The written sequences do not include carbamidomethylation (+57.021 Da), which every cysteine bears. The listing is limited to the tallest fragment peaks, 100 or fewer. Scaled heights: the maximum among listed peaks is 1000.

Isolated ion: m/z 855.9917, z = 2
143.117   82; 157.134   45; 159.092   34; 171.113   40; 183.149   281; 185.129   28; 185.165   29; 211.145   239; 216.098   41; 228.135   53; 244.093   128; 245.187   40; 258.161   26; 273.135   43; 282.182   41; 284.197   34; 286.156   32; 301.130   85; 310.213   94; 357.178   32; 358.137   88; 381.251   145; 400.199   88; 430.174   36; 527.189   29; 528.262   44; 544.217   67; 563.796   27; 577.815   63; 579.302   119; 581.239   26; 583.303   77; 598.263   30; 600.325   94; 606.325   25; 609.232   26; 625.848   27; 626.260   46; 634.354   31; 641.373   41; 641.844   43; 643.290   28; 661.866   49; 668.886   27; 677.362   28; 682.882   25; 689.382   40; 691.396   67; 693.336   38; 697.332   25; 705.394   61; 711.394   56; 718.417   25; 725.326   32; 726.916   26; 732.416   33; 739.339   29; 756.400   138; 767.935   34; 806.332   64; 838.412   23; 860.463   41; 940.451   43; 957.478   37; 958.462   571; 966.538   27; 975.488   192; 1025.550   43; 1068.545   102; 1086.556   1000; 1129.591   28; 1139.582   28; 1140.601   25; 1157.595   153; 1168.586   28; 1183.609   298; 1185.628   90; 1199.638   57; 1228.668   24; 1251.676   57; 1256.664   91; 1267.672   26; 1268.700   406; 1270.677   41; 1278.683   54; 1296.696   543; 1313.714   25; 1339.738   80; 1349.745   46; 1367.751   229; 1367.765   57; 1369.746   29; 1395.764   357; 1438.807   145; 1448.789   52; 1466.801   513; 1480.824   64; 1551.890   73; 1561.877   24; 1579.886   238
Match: GLGERKDSDKPIVAIL
Confidence: 0.99
Modified residues: none
Elemental formula: C75H131N21O24
Explained intensity: 63%
Bonds covered: 12 of 15
From protein: Protein disulfide-isomerase (pdi-3, G5ED07)
Position in protein: 304-319
Organism: Caenorhabditis elegans
Neutral mass: 1709.969 Da
Peptide ends: one end was not made by the enzyme
Order not shown by the fragments: G1-L2, R5-K6, S8-D9
Fragment matches: 1086.556: b10+, 958.462: b9+, 1296.696: b12+, 1466.801: b14+, 1268.700: a12+, 1395.764: b13+, 1183.609: b11+, 183.149: PI-CO internal, 211.145: PI internal, 1579.886: b15+, 1438.807: a14+, 381.251: PIVA internal, 756.400: b7+, 1068.545: b10-H2O+, 310.213: PIV internal, 143.117: a2+, 583.303: b11-H2O++, 1551.890: a15+, 1367.765: a13+, 1278.683: b12-H2O+, 228.135: b3+, 1448.789: b14-H2O+, 157.134: AI-CO internal, 940.451: b9-H2O+, 641.373: b6+, 171.113: b2+, 245.187: y2+, 689.382: b13-H2O++, 284.197: IVA internal, 357.178: b4+, 185.129: AI internal, 1561.877: b15-H2O+

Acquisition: Biological source: Caenorhabditis elegans. Sample details: strain: syp-4::ha(ie29); gfp::cosa-1(meIs8); genotype: HA-tagged SYP-4, GFP-tagged COSA-1; material: meiotic nuclei from germline; time: young adult (48 hours after L1); medium: peptone-enriched nematode growth medium with E. coli OP50; treatment: bait: anti-HA antibody (SYP-4::HA); extract: anti-HA immunoprecipitation, in-gel digestion. The digesting enzyme was chymotrypsin.